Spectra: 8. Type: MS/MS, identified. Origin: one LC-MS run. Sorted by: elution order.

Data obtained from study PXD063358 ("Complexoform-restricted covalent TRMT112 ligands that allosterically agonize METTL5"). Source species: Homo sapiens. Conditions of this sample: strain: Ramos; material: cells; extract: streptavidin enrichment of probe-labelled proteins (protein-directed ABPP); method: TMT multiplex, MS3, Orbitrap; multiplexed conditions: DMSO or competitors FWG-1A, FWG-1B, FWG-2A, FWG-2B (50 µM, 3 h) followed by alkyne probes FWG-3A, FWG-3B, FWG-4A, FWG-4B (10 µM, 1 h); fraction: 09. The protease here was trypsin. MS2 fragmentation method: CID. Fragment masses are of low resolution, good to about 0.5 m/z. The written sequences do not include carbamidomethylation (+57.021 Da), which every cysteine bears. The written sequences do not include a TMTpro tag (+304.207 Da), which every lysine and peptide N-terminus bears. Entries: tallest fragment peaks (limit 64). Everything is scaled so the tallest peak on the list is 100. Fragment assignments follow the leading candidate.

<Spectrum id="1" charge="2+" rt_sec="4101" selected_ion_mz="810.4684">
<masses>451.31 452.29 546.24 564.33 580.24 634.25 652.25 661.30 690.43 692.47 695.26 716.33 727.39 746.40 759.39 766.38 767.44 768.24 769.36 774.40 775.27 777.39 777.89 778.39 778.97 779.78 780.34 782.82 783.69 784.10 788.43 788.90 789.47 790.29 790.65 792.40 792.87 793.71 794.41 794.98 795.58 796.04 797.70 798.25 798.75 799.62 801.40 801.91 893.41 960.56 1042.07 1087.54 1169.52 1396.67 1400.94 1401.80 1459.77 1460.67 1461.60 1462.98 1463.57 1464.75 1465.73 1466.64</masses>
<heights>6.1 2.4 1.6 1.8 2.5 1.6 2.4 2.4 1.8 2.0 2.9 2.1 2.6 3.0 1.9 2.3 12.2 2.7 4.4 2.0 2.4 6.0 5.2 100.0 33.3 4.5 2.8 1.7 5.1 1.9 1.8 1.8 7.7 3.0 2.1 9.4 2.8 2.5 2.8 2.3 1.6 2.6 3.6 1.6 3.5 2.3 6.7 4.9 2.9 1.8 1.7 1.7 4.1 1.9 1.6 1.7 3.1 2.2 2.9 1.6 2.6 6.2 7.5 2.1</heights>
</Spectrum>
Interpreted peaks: 451.31 [y1 +K]; 580.24 [y2 +E]; 727.39 [y3 +F]; 652.25 [b3 +TM(ox)V]; 780.34 [b4 +Q]; 893.41 [b5 +L]; 1169.52 [b7 +FE]; 801.40 [p-H2O²⁺]; 452.29 [y1 M+1]
Candidate: TM(ox)VQLFEK
Confidence: 90%

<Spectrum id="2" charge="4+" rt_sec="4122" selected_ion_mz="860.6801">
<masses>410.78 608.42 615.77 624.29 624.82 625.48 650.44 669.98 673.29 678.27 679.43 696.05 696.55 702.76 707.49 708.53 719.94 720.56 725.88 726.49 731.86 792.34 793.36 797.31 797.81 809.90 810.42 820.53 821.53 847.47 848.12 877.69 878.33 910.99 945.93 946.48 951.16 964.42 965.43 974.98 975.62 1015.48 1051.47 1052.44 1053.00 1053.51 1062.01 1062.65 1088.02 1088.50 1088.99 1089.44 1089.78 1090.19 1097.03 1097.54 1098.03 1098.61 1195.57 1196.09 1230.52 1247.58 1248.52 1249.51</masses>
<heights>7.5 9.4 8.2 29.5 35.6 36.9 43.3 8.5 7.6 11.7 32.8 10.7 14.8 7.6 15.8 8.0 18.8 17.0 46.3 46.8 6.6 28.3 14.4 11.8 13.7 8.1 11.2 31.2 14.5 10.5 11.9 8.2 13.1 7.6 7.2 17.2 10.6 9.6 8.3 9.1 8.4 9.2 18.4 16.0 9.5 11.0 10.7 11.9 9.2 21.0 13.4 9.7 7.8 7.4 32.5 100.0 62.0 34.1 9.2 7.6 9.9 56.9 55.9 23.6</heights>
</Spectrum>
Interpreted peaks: 678.27 [y6]; 792.34 [y7 +N]; 964.42 [y9 +TA]; 1051.47 [y10 +S]; 1247.58 [y12 +PV]; 624.29 [y12²⁺]; 608.42 [b3 +FVG]; 707.49 [b4 +V]; 820.53 [b5 +I]; 410.78 [b5²⁺]; 673.29 [b9²⁺]; 809.90 [b12²⁺ +SSV]; 945.93 [b15²⁺ +NSA]; 974.98 [b16²⁺ +G]; 1062.01 [b18²⁺ +SS]; 1097.54 [b19²⁺ +A]; 1230.52 [y12-NH3]; 1088.02 [b19-H2O²⁺]; 708.53 [b4 M+1]; 793.36 [y7 M+1]; 821.53 [b5 M+1]; 1248.52 [y12 M+1]
Candidate: FVGVIPQYHSSVNSAGSSAPVSTANSTEDAR
Confidence: 90%

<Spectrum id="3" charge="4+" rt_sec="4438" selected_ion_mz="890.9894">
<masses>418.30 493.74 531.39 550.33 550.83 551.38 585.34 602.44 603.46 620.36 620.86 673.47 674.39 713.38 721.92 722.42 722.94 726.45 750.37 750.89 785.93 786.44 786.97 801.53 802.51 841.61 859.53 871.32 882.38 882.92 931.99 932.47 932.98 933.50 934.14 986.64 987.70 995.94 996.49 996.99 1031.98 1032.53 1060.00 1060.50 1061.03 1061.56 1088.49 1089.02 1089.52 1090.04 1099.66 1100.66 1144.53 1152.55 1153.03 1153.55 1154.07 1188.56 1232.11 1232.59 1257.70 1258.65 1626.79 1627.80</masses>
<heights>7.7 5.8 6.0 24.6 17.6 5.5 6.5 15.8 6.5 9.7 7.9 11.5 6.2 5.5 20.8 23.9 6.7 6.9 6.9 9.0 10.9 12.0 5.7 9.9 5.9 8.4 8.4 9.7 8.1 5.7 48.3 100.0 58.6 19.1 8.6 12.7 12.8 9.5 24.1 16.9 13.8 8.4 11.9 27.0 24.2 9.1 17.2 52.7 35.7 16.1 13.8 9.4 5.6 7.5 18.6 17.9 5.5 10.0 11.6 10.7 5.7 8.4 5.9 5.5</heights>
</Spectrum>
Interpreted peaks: 932.47 [y18²⁺]; 996.49 [y19²⁺ +Q]; 1031.98 [y20²⁺ +A]; 1060.50 [y21²⁺ +G]; 1089.02 [y22²⁺ +G]; 1153.03 [y23²⁺ +Q]; 1188.56 [y24²⁺ +A]; 1232.11 [y25²⁺ +S]; 859.53 [y26³⁺ +L]; 418.30 [b1 +I]; 531.39 [b2 +L]; 602.44 [b3 +A]; 673.47 [b4 +A]; 801.53 [b5 +Q]; 986.64 [b7 +GQ]; 1099.66 [b8 +L]; 1257.70 [b10 +SA]; 841.61 [b6-NH3]; 932.98 [b17-H2O²⁺]; 603.46 [b3 M+1]; 674.39 [b4 M+1]; 802.51 [b5 M+1]; 1100.66 [b8 M+1]
Candidate: ILAAQGQLSAQGGAQPSVEAPAAPRPTATQLTR
Confidence: 90%

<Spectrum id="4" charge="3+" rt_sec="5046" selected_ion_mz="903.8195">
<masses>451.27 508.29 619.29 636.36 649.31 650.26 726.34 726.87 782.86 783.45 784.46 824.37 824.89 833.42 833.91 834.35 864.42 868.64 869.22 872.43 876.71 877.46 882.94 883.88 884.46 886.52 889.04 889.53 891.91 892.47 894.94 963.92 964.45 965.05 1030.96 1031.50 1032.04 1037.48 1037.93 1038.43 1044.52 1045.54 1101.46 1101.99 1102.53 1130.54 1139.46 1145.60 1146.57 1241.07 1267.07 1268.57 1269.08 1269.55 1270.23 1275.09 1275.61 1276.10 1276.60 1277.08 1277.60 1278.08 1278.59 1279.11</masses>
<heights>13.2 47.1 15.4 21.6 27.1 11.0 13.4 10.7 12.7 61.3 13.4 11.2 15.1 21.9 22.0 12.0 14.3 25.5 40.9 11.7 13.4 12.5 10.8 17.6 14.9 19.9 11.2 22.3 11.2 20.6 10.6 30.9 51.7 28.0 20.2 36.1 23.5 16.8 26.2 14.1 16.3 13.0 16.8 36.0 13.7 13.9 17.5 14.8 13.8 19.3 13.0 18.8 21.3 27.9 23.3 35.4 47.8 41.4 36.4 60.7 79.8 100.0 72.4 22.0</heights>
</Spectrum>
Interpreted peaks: 451.27 [y1 +K]; 508.29 [y2 +G]; 636.36 [y3 +Q]; 783.45 [y4 +F]; 1044.52 [y6 +FN]; 1145.60 [y7 +T]; 1031.50 [y15²⁺]; 1139.46 [y17²⁺ +SE]; 649.31 [b3 +QSE]; 726.34 [b10²⁺]; 782.86 [b11²⁺ +L]; 833.91 [b12²⁺ +T]; 964.45 [b14²⁺ +FN]; 1037.48 [b15²⁺ +F]; 1101.99 [b16²⁺ +Q]; 889.53 [b5-NH3]; 650.26 [b3 M+1]; 784.46 [y4 M+1]; 1045.54 [y6 M+1]
Candidate: QSETRPGEYVLTFNFQGK
Confidence: 99%

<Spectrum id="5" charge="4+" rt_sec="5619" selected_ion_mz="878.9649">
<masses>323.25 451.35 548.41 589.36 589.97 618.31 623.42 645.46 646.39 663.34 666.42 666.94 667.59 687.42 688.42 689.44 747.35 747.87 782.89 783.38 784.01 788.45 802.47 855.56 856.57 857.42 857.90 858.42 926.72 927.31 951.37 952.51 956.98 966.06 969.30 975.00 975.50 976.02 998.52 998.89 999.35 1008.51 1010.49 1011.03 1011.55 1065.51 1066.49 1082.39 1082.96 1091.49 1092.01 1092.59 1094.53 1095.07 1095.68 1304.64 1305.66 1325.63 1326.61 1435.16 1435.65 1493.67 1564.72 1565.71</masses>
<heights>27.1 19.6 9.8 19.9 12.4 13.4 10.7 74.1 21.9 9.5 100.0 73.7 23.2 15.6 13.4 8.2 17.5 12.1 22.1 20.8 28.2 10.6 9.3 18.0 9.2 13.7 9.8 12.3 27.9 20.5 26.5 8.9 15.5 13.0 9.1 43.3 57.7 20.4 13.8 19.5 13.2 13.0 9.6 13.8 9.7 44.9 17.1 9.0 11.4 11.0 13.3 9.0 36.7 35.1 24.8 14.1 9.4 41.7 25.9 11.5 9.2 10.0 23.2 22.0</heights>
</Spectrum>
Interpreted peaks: 451.35 [y1 +K]; 548.41 [y2 +P]; 645.46 [y3 +P]; 323.25 [y3²⁺]; 855.56 [y5 +PL]; 589.36 [y8²⁺ +PPQ]; 666.42 [y10²⁺ +PG]; 802.47 [y13²⁺ +GSQ]; 926.72 [y15²⁺ +TF]; 975.50 [y16²⁺ +P]; 1011.03 [y17²⁺ +A]; 1094.53 [y19²⁺ +PA]; 788.45 [b5]; 951.37 [b6 +Y]; 1008.51 [b7 +G]; 1065.51 [b8 +G]; 1325.63 [b10 +PY]; 1493.67 [b12 +PA]; 1564.72 [b13 +A]; 1092.01 [b19²⁺]; 1435.16 [b26²⁺]; 966.06 [y16-H2O²⁺]; 856.57 [y5 M+1]; 952.51 [b6 M+1]; 1066.49 [b8 M+1]; 1326.61 [b10 M+1]; 1565.71 [b13 M+1]
Candidate: GPQSNYGGPYPAAPTFGSQPGPPQPLPPK
Confidence: 99%

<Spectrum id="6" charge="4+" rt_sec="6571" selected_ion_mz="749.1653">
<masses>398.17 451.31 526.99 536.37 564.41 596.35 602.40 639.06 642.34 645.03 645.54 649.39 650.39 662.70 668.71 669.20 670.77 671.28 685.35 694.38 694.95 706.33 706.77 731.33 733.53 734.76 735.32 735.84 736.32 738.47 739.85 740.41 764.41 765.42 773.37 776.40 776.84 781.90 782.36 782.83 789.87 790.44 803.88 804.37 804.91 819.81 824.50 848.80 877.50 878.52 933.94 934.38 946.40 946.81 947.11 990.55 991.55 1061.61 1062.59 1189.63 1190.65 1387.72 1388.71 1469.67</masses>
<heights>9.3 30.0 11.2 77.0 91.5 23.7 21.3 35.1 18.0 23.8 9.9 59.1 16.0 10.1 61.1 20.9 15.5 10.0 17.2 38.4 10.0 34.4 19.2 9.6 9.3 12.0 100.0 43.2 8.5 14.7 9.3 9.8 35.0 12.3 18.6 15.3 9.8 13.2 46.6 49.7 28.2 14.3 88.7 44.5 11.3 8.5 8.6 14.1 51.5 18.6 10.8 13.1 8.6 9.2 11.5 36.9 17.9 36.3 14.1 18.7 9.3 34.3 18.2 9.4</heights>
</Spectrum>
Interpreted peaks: 536.37 [y4]; 649.39 [y5 +I]; 764.41 [y6 +D]; 877.50 [y7 +L]; 990.55 [y8 +L]; 1061.61 [y9 +A]; 1189.63 [y10 +Q]; 1387.72 [y12 +PT]; 694.38 [y12²⁺]; 933.94 [y17²⁺]; 564.41 [b8²⁺]; 642.34 [b10²⁺ +GV]; 670.77 [b11²⁺ +G]; 1469.67 [b12 +E]; 735.32 [b12²⁺]; 803.88 [b13²⁺ +H]; 668.71 [b17³⁺]; 706.33 [b18³⁺ +L]; 782.36 [b20³⁺ +LD]; 685.35 [y12-H2O²⁺]; 650.39 [y5 M+1]; 765.42 [y6 M+1]; 878.52 [y7 M+1]; 1062.59 [y9 M+1]; 1190.65 [y10 M+1]; 1388.71 [y12 M+1]
Candidate: RPVINAGDGVGEHPTQALLDIFTIR
Confidence: 99%

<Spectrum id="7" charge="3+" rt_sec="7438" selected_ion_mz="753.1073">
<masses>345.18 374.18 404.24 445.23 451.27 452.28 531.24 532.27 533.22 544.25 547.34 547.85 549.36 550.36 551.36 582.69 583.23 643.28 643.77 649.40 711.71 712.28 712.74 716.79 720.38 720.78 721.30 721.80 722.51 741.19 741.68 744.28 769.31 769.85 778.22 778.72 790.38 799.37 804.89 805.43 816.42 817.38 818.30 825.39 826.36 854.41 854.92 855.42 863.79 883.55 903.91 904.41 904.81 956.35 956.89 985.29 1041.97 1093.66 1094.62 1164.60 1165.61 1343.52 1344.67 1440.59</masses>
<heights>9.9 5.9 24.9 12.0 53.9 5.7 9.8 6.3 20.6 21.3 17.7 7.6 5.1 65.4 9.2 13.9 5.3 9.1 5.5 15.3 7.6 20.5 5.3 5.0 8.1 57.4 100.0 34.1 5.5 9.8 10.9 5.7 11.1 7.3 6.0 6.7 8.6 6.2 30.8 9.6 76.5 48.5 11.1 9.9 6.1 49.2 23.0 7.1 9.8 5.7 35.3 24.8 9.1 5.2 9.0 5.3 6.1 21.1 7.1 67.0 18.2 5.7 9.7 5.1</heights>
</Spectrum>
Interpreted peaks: 451.27 [y1 +K]; 550.36 [y2 +V]; 649.40 [y3 +V]; 720.38 [y4 +A]; 883.55 [y5 +Y]; 1093.66 [y7 +PL]; 547.34 [y7²⁺]; 533.22 [b7²⁺]; 1164.60 [b8 +V]; 582.69 [b8²⁺]; 769.31 [b11²⁺ +PLY]; 804.89 [b12²⁺ +A]; 854.41 [b13²⁺ +V]; 903.91 [b14²⁺ +V]; 452.28 [y1 M+1]; 551.36 [y2 M+1]; 1094.62 [y7 M+1]; 1165.61 [b8 M+1]
Candidate: SM(ox)LDQLGVPLYAVVK
Confidence: 90%

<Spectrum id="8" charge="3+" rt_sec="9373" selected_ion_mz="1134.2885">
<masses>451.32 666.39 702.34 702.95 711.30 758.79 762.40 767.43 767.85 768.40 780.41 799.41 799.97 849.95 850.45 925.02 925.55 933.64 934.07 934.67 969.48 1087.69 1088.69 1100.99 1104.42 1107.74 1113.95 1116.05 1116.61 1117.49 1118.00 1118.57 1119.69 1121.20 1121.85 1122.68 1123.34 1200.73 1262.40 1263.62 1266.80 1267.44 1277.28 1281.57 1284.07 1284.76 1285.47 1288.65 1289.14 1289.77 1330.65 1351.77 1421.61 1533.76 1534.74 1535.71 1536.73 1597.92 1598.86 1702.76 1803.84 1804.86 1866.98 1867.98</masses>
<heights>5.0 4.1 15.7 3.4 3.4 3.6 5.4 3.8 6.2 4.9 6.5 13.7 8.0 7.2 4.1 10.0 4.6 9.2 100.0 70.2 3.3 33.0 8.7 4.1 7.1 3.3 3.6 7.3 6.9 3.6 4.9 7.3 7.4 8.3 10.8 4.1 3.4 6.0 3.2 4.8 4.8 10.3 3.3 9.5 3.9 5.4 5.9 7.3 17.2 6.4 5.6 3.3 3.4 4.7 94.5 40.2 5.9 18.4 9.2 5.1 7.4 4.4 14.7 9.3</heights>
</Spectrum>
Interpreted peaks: 451.32 [y1 +K]; 762.40 [y4 +VVL]; 1087.69 [y7 +PVE]; 1200.73 [y8 +I]; 1597.92 [y12]; 799.41 [y12²⁺]; 849.95 [y13²⁺ +T]; 1866.98 [y15 +PA]; 934.07 [y15²⁺]; 666.39 [b3 +TFI]; 767.43 [b4 +T]; 969.48 [b6 +SD]; 1116.61 [b7 +F]; 1263.62 [b8 +M(ox)]; 1421.61 [b10 +TG]; 1534.74 [b11 +I]; 1702.76 [b13 +PA]; 1803.84 [b14 +T]; 1100.99 [b18²⁺]; 925.02 [y15-H2O²⁺]; 1088.69 [y7 M+1]; 1117.49 [b7 M+1]; 1535.71 [b11 M+1]; 1598.86 [y12 M+1]; 1804.86 [b14 M+1]; 1867.98 [y15 M+1]
Candidate: TFITSDFM(ox)TGIPATPGNEIPVEVVLK
Confidence: 99%